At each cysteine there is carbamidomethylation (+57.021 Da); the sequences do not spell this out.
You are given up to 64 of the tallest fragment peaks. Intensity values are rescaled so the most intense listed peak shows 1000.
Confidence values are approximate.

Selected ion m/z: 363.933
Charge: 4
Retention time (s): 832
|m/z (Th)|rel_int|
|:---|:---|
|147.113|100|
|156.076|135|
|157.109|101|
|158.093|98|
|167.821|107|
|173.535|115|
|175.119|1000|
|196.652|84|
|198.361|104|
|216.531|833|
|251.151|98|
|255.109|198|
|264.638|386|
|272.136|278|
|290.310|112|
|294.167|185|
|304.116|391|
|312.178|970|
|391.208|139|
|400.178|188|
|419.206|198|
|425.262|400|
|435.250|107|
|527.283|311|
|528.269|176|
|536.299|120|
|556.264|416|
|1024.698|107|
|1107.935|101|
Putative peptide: DRFHQDTQLHR - 99%
Modified residues: none
Monoisotopic mass: 1451.7018 Da
Explained intensity: 60%
Cleavages seen: 7 of 10
From protein: Nucleotide exchange factor SIL1 (SIL1, Q32KV6)
Location: 411-421
Species: Bos taurus
Precursor neutral mass: 1451.703 Da
Marked peaks: 157.109 [y1-18] | 158.093 [y1-17] | 175.119 [y1] | 251.151 [int LH] | 255.109 [b2-17] | 272.136 [b2] | 294.167 [y2-18] | 312.178 [y2] | 391.208 [a3] | 400.178 [b6^2] | 419.206 [b3] | 425.262 [y3] | 528.269 [a4] | 536.299 [y4-17] | 556.264 [b4]

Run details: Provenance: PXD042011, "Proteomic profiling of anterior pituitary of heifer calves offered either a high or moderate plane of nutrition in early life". Taxonomy: Bos taurus. Experimental condition: material: anterior pituitary; time: 21 weeks of age. Digestion: trypsin. Peptides were fragmented with HCD and the spectra were recorded on Q Exactive HF.